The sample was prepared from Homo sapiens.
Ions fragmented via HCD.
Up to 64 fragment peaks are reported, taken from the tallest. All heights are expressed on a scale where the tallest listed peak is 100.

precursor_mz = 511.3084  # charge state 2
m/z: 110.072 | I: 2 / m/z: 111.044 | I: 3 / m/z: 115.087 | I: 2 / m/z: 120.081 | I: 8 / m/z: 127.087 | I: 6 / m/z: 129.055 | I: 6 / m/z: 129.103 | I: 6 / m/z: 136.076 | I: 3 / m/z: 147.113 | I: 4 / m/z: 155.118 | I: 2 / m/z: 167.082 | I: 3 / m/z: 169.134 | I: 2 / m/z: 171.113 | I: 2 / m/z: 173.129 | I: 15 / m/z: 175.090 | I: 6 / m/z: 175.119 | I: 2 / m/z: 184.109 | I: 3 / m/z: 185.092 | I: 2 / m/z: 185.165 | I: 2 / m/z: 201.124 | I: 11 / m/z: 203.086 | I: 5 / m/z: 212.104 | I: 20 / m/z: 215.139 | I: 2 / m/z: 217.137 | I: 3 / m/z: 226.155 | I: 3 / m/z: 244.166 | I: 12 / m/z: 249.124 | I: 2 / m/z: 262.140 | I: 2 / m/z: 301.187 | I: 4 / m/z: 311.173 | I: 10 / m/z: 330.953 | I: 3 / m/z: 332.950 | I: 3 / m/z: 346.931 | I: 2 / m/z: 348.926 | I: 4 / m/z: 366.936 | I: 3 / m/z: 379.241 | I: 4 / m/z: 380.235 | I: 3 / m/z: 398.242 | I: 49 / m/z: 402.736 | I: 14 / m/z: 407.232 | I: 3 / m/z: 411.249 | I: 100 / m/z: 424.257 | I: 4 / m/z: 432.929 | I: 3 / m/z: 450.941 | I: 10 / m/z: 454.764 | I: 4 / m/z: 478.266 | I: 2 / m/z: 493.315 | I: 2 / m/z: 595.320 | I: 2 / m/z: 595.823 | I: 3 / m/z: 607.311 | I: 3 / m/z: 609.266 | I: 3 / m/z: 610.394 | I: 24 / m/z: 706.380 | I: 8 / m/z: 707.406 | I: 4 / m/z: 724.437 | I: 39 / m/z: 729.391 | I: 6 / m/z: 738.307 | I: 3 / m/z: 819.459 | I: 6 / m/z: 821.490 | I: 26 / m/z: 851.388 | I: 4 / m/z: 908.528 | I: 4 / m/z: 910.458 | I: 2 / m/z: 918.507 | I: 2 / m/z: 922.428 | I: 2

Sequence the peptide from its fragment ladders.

Converting the precursor at m/z 511.3084 (2+) to neutral mass gives 1020.602 Da.

From the C-terminus, the y series, with water plus one proton (19.018) as its origin:
y1 147.113: +128.095 = K
y2 244.166: +97.053 = P
y3 301.187: +57.021 = G
y4 398.242: +97.055 = P
y6 610.394: +212.152 = a gap (could be L/I + V, in either order)
y7 724.437: +114.043 = N
y8 821.490: +97.053 = P
y9 908.528: +87.038 = S
MH+ exceeds the last y ion by 113.08, corresponding to L/I

That gives LSPN[212.152 Da]PGPK; these steps do not settle the rest. Each L may be isoleucine.

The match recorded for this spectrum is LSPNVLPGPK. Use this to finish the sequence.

212.152 = VL (calculated 212.152)
Calculated mass 1020.597 Da; observed 1020.602 Da.

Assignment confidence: 0.99
Marked peaks: 129.10 y1-H2O, 147.11 y1, 167.08 int(SP-H2O), 173.13 a2, 184.11 int(PN-CO), 185.09 int(SP), 201.12 b2, 212.10 int(PN), 226.16 y2-H2O, 244.17 y2, 301.19 y3, 311.17 int(PNV), 398.24 y4, 402.74 y8-NH3++, 411.25 y8++, 424.26 int(PNVL), 454.76 y9++, 610.39 y6, 707.41 y7-NH3, 724.44 y7, 821.49 y8, 908.53 y9